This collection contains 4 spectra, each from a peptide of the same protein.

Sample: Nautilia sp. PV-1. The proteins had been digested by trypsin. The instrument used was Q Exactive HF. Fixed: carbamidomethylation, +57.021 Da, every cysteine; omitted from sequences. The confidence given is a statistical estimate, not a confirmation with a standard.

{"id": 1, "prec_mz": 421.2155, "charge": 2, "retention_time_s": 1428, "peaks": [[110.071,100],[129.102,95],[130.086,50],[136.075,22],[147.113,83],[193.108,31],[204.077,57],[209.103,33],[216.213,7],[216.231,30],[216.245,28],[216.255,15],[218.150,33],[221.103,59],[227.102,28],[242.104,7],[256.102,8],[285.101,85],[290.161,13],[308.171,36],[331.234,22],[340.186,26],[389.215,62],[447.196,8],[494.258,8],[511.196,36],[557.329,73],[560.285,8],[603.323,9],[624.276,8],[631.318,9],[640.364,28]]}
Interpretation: HM[Oxidation]PEIAK [secure]
Assigned peaks: 110.071 -> Imm-H | 129.102 -> y1-18 | 130.086 -> y1-17 | 147.113 -> y1 | 218.150 -> y2 | 221.103 -> b2-64 | 227.102 -> internal PE | 256.102 -> b4^2+ | 285.101 -> b2 | 331.234 -> y3 | 340.186 -> internal PEI | 389.215 -> prec-64^2+ | 447.196 -> b4-64 | 511.196 -> b4 | 557.329 -> y5 | 560.285 -> b5-64 | 624.276 -> b5 | 631.318 -> b6-64 | 640.364 -> y6-64

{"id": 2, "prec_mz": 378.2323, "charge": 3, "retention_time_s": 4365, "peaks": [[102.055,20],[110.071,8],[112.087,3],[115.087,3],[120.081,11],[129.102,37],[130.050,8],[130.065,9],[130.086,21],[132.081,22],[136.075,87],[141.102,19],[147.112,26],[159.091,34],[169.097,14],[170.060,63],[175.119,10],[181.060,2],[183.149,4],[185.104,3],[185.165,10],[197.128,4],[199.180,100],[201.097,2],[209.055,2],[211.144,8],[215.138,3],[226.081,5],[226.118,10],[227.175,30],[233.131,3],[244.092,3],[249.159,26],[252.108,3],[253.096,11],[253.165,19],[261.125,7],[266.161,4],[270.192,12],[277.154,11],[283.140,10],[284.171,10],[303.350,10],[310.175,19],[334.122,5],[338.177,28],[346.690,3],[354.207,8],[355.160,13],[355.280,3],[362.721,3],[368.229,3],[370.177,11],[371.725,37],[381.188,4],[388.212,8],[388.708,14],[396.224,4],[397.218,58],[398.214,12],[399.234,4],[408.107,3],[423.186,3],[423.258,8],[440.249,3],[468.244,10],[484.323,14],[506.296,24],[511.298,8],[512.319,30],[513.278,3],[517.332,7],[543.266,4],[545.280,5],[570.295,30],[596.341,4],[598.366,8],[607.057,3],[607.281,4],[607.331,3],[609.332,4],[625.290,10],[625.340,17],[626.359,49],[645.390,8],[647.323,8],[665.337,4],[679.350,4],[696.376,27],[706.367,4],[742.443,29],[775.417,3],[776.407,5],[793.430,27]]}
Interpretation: LIIPANINHK [secure]
Assigned peaks: 110.071 -> Imm-H | 129.102 -> y1-18 | 130.086 -> y1-17 | 147.112 -> y1 | 199.180 -> a2 | 227.175 -> b2 | 266.161 -> y2-18 | 283.140 -> internal PAN | 284.171 -> y2 | 381.188 -> y3-17 | 388.708 -> y7-17^2+ | 396.224 -> internal IPAN | 397.218 -> y7^2+ | 398.214 -> y3 | 511.298 -> y4 | 625.340 -> y5 | 647.323 -> internal PANINH | 679.350 -> y6-17 | 696.376 -> y6 | 776.407 -> y7-17 | 793.430 -> y7

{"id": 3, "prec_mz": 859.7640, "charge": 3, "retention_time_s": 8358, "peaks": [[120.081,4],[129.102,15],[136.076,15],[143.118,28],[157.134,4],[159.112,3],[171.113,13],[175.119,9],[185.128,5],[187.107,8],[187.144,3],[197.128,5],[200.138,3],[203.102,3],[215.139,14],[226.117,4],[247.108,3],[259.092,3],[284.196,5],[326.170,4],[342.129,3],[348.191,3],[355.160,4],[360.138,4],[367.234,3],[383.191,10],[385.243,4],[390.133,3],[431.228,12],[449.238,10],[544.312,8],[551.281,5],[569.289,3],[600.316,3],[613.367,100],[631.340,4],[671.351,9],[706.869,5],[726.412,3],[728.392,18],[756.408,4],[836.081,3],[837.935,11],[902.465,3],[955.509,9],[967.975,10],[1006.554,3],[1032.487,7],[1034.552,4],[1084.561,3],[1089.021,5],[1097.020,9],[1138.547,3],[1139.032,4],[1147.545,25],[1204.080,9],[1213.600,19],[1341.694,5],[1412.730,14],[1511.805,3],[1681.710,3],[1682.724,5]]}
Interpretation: GIITEEMEYVAKEENLDPELVR [secure]
Assigned peaks: 136.076 -> Imm-Y | 143.118 -> a2 | 171.113 -> b2 | 175.119 -> y1 | 187.144 -> internal IT-28 | 197.128 -> internal IT-18 | 200.138 -> internal AK | 215.139 -> internal IT | 259.092 -> internal EE | 284.196 -> b3 | 326.170 -> internal LDP | 342.129 -> internal DPE | 360.138 -> internal TEE | 367.234 -> b4-18 | 385.243 -> b4 | 390.133 -> internal EEM | 613.367 -> y5 | 671.351 -> y11^2+ | 706.869 -> y12^2+ | 728.392 -> y6 | 756.408 -> y13^2+ | 837.935 -> y14^2+ | 902.465 -> y15^2+ | 955.509 -> y8 | 967.975 -> y16^2+ | 1032.487 -> y17^2+ | 1084.561 -> y9 | 1097.020 -> y18^2+ | 1138.547 -> y19-18^2+ | 1139.032 -> y19-17^2+ | 1147.545 -> y19^2+ | 1204.080 -> y20^2+ | 1213.600 -> y10 | 1341.694 -> y11 | 1412.730 -> y12 | 1511.805 -> y13

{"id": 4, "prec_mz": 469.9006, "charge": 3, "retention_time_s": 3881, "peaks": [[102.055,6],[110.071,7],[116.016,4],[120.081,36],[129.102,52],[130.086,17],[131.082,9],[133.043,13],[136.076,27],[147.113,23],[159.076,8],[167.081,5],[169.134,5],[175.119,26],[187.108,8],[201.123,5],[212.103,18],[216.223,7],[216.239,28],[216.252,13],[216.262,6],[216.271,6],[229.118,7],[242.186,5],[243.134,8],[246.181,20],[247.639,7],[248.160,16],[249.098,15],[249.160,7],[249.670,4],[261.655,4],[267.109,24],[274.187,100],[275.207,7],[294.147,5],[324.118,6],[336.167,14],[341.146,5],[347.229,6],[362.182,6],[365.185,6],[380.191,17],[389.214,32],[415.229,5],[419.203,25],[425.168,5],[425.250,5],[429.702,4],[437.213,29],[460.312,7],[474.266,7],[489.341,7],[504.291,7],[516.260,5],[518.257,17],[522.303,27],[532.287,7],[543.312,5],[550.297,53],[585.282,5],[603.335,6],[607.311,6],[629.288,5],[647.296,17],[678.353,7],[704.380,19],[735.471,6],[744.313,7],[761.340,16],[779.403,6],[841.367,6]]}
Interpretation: EHLGLPNEEDVR [secure]
Assigned peaks: 102.055 -> a1 | 110.071 -> Imm-H | 175.119 -> y1 | 212.103 -> internal PN | 249.098 -> b2-18 | 267.109 -> b2 | 274.187 -> y2 | 341.146 -> internal PNE | 362.182 -> b3-18 | 380.191 -> b3 | 389.214 -> y3 | 419.203 -> b4-18 | 429.702 -> y7^2+ | 437.213 -> b4 | 518.257 -> y4 | 522.303 -> a5 | 532.287 -> b5-18 | 550.297 -> b5 | 629.288 -> y5-18 | 647.296 -> y5 | 744.313 -> y6-17 | 761.340 -> y6 | 841.367 -> y7-17

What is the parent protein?
Phosphomethylpyrimidine synthase (thiC, B9L811, Nautilia profundicola).

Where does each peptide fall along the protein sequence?
GIITEEMEYVAKEENLDPELVR (24-45), LIIPANINHK (53-62), HMPEIAK (181-187), EHLGLPNEEDVR (341-352).

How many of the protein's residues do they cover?
Sequence coverage is 11% (51 of 461 residues).